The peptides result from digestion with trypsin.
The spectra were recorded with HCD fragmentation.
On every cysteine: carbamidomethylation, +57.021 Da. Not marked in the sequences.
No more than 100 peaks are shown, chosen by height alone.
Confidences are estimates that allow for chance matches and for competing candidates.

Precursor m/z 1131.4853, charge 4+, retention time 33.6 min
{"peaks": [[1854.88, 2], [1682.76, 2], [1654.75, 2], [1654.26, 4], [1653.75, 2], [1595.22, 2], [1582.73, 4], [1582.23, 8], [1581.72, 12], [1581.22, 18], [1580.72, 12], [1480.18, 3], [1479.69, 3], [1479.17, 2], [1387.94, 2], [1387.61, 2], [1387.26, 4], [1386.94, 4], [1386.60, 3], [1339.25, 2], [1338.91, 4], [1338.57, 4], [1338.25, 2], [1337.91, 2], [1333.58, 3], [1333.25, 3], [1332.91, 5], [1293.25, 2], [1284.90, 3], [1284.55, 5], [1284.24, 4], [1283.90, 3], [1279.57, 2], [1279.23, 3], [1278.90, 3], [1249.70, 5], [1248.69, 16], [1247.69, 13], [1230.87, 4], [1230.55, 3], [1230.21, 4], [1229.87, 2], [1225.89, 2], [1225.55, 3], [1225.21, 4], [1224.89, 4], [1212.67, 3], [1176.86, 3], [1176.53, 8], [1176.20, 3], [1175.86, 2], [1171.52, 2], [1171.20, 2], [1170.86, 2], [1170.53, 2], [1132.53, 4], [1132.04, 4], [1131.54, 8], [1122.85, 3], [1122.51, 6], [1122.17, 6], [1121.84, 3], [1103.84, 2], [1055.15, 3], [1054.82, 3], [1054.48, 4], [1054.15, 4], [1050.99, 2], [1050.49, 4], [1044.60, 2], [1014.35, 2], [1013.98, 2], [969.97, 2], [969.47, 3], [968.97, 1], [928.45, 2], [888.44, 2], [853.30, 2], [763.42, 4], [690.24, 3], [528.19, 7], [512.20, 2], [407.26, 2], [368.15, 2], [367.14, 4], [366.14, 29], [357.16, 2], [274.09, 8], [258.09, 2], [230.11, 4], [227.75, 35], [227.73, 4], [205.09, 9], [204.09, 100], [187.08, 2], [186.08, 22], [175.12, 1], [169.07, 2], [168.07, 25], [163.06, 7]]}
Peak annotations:
168.07: ox HexNAc-2H2O
169.07: ox HexNAc-2H2O isotope
186.08: ox HexNAc-H2O
187.08: ox HexNAc-H2O isotope
204.09: ox HexNAc
205.09: ox HexNAc isotope
230.11: b2
258.09: PC internal
357.16: PCV internal
366.14: ox HexHexNAc
367.14: ox HexHexNAc isotope
368.15: ox HexHexNAc 2nd isotope
407.26: y3
512.20: ox HexHexNAcFuc
528.19: ox Hex2HexNAc
763.42: y6
1013.98: y18^2+
1054.15: Y1^3+
1054.48: Y1^3+ isotope
1054.82: Y1^3+ 2nd isotope
1055.15: Y1^3+ 3rd isotope
1121.84: Y2^3+
1122.17: Y2^3+ isotope
1122.51: Y2^3+ 2nd isotope
1122.85: Y2^3+ 3rd isotope
1170.53: Y2+Fuc^3+
1170.86: Y2+Fuc^3+ isotope
1171.20: Y2+Fuc^3+ 2nd isotope
1171.52: Y2+Fuc^3+ 3rd isotope
1175.86: Y3^3+
1176.20: Y3^3+ isotope
1176.53: Y3^3+ 2nd isotope
1176.86: Y3^3+ 3rd isotope
1229.87: Y4^3+
1230.21: Y4^3+ isotope
1230.55: Y4^3+ 2nd isotope
1283.90: Y5^3+
1284.24: Y5^3+ isotope
1284.55: b13-NH3
1479.17: Y0^2+
1479.69: Y0^2+ isotope
1480.18: Y0^2+ 2nd isotope
1580.72: Y1^2+
1581.22: Y1^2+ isotope
1581.72: Y1^2+ 2nd isotope
1582.23: Y1^2+ 3rd isotope
1653.75: Y1+Fuc^2+
1654.26: Y1+Fuc^2+ isotope
1654.75: Y1+Fuc^2+ 2nd isotope
1854.88: y16
Interpretation: TQLGNCSGIGDPTHYGYSTGQPCVFIK with an N-glycan of about 1566 Da, composition not settled
Match probability: 0.90
Alternatives: none in contention
Precursor neutral mass: 4521.912 Da